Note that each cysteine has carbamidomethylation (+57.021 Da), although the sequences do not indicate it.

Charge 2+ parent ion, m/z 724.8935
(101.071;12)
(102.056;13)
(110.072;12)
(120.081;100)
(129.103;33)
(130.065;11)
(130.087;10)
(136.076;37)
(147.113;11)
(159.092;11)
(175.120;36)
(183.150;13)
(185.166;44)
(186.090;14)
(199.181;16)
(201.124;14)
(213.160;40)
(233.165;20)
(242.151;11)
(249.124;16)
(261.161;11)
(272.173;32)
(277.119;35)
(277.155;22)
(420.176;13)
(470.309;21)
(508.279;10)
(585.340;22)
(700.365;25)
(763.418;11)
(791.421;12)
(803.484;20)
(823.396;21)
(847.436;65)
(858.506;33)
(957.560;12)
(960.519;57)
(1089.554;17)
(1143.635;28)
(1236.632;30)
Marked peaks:
| m/z | ion |
|---|---|
| 102.056 | imm(E) |
| 120.081 | imm(F) |
| 175.120 | y(1) |
| 185.166 | a(2) |
| 213.160 | b(2) |
| 233.165 | int. LF-CO |
| 249.124 | int. FE-CO |
| 261.161 | int. LF |
| 272.173 | y(2) |
| 277.119 | int. FE |
| 470.309 | y(4) |
| 585.340 | y(5) |
| 700.365 | y(6) |
| 847.436 | y(7) |
| 960.519 | y(8) |
| 1089.554 | y(9) |
| 1236.632 | y(10) |
Plausible peptides: {"LVFELFDDVVPR": "almost certain"}
Bonds covered: 9 of 11; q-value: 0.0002; Species: Trypanosoma brucei; Order taken from the database: L1-V2

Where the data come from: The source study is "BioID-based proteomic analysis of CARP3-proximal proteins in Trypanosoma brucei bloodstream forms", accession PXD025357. The biological material was derived from Trypanosoma brucei. Sample details: material: cells; time: bloodstream form. The proteins were cleaved with trypsin. The experiment used Q Exactive as its mass spectrometer. Fragments with a clear isotope pattern were recalculated as singly charged ions.